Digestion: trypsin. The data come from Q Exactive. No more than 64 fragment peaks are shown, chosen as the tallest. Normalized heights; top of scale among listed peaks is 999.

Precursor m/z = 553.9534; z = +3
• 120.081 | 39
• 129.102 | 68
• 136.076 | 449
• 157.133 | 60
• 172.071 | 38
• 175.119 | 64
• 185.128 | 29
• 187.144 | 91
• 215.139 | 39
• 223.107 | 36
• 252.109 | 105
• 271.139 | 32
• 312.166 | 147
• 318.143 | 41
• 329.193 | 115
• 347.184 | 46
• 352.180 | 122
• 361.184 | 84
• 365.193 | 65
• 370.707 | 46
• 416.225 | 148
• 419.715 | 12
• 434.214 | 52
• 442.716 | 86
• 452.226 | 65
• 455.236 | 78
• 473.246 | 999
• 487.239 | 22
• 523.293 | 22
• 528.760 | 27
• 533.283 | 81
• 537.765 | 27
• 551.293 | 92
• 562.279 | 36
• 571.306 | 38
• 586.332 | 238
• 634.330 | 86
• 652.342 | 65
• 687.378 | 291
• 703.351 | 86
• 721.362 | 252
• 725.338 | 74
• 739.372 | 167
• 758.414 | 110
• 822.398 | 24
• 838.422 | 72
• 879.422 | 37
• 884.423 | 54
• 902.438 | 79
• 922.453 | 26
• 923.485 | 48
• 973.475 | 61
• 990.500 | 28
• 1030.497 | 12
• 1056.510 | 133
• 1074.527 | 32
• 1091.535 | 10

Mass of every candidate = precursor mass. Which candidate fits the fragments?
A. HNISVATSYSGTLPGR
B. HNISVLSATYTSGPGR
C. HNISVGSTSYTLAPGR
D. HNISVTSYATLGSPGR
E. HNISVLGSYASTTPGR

Candidate D, HNISVTSYATLGSPGR.

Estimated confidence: 99%
Ion assignments: y1 = 175.119, y3 = 329.193, y4 = 416.225, y5 = 473.246, y6 = 586.332, y7 = 687.378, y8 = 758.414, b2 = 252.109, b3 = 365.193, b4 = 452.226, b5 = 551.293, b6 = 652.342, b7 = 739.372, b8 = 902.438, b9 = 973.475, b9++ = 487.239, b10 = 1074.527, b10++ = 537.765, y3-NH3 = 312.166, y5-H2O = 455.236, y8-H2O++ = 370.707, y10-H2O = 990.500, b3-H2O = 347.184, b4-H2O = 434.214, b5-H2O = 533.283, b6-H2O = 634.330, b7-H2O = 721.362, b7-H2O++ = 361.184, b8-H2O = 884.423, b8-H2O++ = 442.716, b10-H2O = 1056.510, b10-H2O++ = 528.760, internal TL-CO = 187.144, internal TL = 215.139, Imm-Y = 136.076